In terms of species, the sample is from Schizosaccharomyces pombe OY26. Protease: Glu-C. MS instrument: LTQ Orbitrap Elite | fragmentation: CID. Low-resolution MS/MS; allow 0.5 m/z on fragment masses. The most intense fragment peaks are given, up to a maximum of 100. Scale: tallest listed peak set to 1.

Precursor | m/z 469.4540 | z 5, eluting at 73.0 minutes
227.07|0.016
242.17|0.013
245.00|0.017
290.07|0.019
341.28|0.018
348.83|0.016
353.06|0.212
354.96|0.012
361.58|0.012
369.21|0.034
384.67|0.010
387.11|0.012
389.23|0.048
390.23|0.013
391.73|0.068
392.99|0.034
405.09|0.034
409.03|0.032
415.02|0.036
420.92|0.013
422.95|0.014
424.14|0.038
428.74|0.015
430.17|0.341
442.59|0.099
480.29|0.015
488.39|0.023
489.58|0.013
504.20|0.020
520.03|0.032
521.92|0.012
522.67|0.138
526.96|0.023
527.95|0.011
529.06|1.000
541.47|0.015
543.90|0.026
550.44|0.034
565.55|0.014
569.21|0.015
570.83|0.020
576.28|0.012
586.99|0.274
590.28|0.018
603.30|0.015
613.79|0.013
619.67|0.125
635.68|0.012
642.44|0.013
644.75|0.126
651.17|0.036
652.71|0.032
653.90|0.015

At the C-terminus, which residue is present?
D = aspartate.

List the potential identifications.
IKVIKMAVC[+57.0215]EDPDKLDVVRD (confidence 99%)

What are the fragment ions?
389.23 [y3]; 488.39 [y4]; 529.06 [y9^2+]; 442.59 [b8^2+]; 522.67 [b9^2+]; 586.99 [b10^2+]; 644.75 [b11^2+]; 430.17 [b11^3+]; 619.67 [b16^3+]; 390.23 [y3 13C]

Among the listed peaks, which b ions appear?
b8, b9, b10, b11 and b16.